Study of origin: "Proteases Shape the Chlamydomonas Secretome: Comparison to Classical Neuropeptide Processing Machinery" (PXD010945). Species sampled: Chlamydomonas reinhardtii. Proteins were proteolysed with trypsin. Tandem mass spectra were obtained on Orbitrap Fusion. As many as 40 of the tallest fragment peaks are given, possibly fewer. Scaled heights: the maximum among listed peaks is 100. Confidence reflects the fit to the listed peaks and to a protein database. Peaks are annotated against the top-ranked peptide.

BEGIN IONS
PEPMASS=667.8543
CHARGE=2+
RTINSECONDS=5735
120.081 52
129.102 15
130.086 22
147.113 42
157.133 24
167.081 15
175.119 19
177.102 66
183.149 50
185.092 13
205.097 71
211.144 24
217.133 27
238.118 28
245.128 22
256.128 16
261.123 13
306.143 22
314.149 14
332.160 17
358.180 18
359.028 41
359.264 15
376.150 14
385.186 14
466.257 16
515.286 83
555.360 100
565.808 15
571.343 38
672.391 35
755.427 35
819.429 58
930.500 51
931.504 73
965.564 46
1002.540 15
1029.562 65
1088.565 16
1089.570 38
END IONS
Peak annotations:
120.08  immonium F
129.10  y_1-H2O
130.09  y_1-NH3
147.11  y_1
177.10  a_2
183.15  internal PI-CO
205.10  b_2
211.14  internal PI
306.14  b_3
358.18  internal PIM(+15.99)
359.26  y_3
385.19  b_4-H2O
515.29  y_9²⁺
565.81  y_10²⁺
571.34  y_5
672.39  y_6
755.43  y_7-CH4SO
819.43  y_7
965.56  y_9-CH4SO
1029.56  y_9
Putative peptide: GFTPIM(+15.99)TPDLVK (prob. 0.99)
PTMs: oxidation on M6; Elemental formula: C61H99N13O18S; Calculated monoisotopic mass: 1333.6952 Da; Intensity explained: 58%; Bonds covered: 7 of 11; From protein: serine--tRNA ligase (CHLRE_02g082877v5, A0A2K3E0P9); Location: 174-185; Taxon: Chlamydomonas reinhardtii; Observed mass: 1333.694 Da; Order not shown by the fragments: G1-F2, P4-I5, P8-D9, L10-V11